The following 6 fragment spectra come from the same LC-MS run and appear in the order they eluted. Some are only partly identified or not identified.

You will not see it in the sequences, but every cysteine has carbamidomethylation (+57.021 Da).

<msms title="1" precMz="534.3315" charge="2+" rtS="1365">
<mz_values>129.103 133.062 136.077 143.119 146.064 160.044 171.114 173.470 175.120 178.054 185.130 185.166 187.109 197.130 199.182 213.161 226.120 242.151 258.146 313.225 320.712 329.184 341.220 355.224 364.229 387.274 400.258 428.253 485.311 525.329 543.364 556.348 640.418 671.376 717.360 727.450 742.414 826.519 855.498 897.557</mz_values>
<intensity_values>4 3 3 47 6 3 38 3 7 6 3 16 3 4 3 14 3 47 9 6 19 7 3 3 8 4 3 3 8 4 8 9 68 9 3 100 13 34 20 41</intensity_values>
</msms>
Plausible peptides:
1. GIAVSPGVVIR	99%
Explained intensity: 82%
Assignments: 143.119 [a2]; 171.114 [b2]; 175.120 [y1]; 185.130 [internal IA]; 185.166 [internal VI-CO]; 187.109 [internal VS]; 213.161 [internal VI]; 242.151 [b3]; 258.146 [internal AVS]; 313.225 [a4]; 320.712 [y6^2]; 341.220 [b4]; 355.224 [y7-H2O^2]; 364.229 [y7^2]; 387.274 [y3]; 400.258 [a5]; 428.253 [b5]; 525.329 [precursor-H2O^2]; 543.364 [y5]; 640.418 [y6]; 727.450 [y7]; 826.519 [y8]; 897.557 [y9]

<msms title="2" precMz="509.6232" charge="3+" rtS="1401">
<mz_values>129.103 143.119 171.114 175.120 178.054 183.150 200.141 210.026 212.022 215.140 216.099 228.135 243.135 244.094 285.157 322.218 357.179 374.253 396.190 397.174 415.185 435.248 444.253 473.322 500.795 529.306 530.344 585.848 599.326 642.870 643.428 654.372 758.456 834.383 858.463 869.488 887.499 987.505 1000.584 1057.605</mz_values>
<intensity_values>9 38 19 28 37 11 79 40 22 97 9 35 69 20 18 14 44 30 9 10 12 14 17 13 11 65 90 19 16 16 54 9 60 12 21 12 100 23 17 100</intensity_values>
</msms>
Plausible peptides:
1. LENIGIEDLGVAKR	99%
Explained intensity: 83%
Assignments: 143.119 [internal IG-CO]; 171.114 [internal IG]; 175.120 [y1]; 200.141 [internal AK]; 215.140 [a2]; 216.099 [internal EN-CO]; 228.135 [internal NI]; 243.135 [b2]; 244.094 [internal EN]; 285.157 [internal NIG]; 322.218 [y6^2]; 357.179 [b3]; 374.253 [y3]; 415.185 [internal GIED]; 435.248 [y8-H2O^2]; 444.253 [y8^2]; 473.322 [y4]; 500.795 [y9^2]; 529.306 [y10^2]; 530.344 [y5]; 585.848 [y11^2]; 642.870 [y12^2]; 643.428 [y6]; 758.456 [y7]; 869.488 [y8-H2O]; 887.499 [y8]; 1000.584 [y9]; 1057.605 [y10]

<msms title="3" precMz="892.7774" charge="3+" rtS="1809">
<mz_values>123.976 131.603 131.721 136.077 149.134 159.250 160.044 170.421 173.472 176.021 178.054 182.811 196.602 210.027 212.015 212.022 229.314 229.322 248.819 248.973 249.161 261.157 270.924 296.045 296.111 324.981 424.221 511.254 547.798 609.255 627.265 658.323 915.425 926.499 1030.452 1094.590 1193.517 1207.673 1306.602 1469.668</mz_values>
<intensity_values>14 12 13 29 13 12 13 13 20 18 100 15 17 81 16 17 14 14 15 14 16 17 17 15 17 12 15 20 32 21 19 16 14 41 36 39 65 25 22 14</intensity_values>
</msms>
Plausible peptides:
1. AGILKQEDAPAIYIYDQEFSYGGK	90%
Explained intensity: 41%
Assignments: 136.077 [imm(Y)]; 261.157 [y3]; 424.221 [y4]; 511.254 [y5]; 547.798 [b11^2]; 658.323 [y6]; 915.425 [y8]; 926.499 [b9]; 1030.452 [y9]; 1094.590 [b11]; 1193.517 [y10]; 1207.673 [b12]; 1306.602 [y11]; 1469.668 [y12]

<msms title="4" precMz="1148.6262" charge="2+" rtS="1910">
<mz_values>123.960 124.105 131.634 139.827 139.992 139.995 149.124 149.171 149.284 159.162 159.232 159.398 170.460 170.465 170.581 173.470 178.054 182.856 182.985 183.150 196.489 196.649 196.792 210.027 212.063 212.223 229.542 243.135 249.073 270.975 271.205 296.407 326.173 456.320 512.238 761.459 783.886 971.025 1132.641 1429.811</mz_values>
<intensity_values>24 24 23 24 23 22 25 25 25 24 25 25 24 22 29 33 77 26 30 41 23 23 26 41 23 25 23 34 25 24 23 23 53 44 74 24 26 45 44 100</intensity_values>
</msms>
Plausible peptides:
1. ELLPIDGEPTVGSQVGFTPLVK	90%
Explained intensity: 32%
Assignments: 243.135 [b2]; 326.173 [internal PID]; 456.320 [y4]; 512.238 [internal PIDGE]; 761.459 [y7]; 971.025 [y19^2]; 1132.641 [y11]; 1429.811 [y14]

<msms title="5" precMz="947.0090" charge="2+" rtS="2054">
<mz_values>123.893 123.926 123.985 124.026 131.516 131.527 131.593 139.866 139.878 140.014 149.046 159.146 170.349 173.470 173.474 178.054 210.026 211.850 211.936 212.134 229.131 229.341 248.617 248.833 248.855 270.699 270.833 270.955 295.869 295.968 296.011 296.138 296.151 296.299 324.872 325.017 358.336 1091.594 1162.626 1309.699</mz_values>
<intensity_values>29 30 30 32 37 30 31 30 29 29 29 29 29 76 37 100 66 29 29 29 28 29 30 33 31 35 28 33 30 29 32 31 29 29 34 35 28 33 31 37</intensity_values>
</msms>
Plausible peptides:
1. EIDILFAGGLLNYQAQK	60%
Assignments: 1091.594 [y10]; 1162.626 [y11]; 1309.699 [y12]

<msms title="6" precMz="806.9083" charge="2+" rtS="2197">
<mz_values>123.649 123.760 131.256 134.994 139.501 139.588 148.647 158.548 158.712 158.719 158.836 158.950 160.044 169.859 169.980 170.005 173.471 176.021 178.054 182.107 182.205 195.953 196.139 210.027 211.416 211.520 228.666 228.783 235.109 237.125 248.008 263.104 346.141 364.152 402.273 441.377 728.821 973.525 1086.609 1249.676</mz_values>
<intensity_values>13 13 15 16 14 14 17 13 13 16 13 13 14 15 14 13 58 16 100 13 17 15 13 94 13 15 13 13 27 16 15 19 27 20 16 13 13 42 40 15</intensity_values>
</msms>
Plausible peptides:
1. DFTYIDDIVEGVVK	90%
Explained intensity: 24%
Assignments: 235.109 [a2]; 263.104 [b2]; 346.141 [b3-H2O]; 364.152 [b3]; 402.273 [y4]; 973.525 [y9]; 1086.609 [y10]; 1249.676 [y11]

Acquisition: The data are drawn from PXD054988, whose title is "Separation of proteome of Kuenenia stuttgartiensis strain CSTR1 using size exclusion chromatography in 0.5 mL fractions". Material from Candidatus Kuenenia stuttgartensis was analysed. Sample details: run type: fraction series; strain: CSTR1; material: cell extract; extract: size exclusion fraction F18 (0.5 mL); fraction: F18. Digestion was done with trypsin. The peptide ions were fragmented by HCD; the mass spectrometer was Orbitrap Fusion.